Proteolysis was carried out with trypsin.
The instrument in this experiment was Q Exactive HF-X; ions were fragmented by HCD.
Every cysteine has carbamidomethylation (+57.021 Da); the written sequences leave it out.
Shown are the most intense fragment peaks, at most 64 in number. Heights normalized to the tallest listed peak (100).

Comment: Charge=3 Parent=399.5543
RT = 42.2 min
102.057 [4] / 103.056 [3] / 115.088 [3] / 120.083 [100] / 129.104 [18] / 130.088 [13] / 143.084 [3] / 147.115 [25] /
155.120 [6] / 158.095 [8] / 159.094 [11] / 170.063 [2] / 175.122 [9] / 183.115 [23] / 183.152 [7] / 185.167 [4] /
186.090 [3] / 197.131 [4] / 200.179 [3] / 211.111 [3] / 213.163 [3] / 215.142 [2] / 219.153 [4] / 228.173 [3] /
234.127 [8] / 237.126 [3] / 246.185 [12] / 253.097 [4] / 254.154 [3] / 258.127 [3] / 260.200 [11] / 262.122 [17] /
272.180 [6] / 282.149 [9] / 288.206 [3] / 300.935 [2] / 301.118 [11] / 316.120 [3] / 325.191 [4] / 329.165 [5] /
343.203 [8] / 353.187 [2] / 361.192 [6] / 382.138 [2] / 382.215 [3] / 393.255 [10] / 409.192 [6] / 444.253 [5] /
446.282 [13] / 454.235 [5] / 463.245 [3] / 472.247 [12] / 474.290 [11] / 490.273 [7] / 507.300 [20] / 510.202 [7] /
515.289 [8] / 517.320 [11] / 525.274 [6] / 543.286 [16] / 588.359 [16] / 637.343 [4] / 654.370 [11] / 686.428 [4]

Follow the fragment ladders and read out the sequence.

Since the precursor at m/z 399.5543 has charge 3+, its neutral mass is 1195.641 Da.

The y ladder begins at 19.018 (water plus a proton) and is read from the C-terminus:
y1 147.115: +128.097 = K
y2 246.185: +99.070 = V
y3 393.255: +147.070 = F
y4 507.300: +114.045 = N
y5 654.370: +147.070 = F
What remains between the final y ion and the whole peptide (MH+)? 542.28 = unidentified residues

b series, read from the N-terminus, beginning at a proton (1.007):
b2 228.173: +227.166 = possibly K + V
b3 343.203: +115.030 = D
b4 472.247: +129.044 = E
b5 543.286: +71.039 = A

Putting the steps together: <gap 227.166>DEAFNFVK. This is not a full sequence.

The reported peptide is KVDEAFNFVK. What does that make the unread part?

KV accounts for the 227.166 gap (calc. 227.163).
Total: 1195.624 Da calculated, 1195.641 Da from the precursor.

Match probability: 99%
Fragment ions:
y1	147.115
y2	246.185
y3	393.255
y3²⁺	197.131
y4	507.300
y4²⁺	254.154
y5	654.370
b2	228.173
b3	343.203
b4	472.247
b5	543.286
y1-H2O	129.104
y1-NH3	130.088
y4-NH3	490.273
y5-NH3	637.343
b3-H2O	325.191
b4-H2O	454.235
b5-H2O	525.274
a2	200.179
a4	444.253
a5	515.289
int. FN-CO	234.127
int. FN	262.122
int. DEA	316.120
int. NFV	361.192
int. FNF	409.192
imm. E	102.057
imm. F	120.083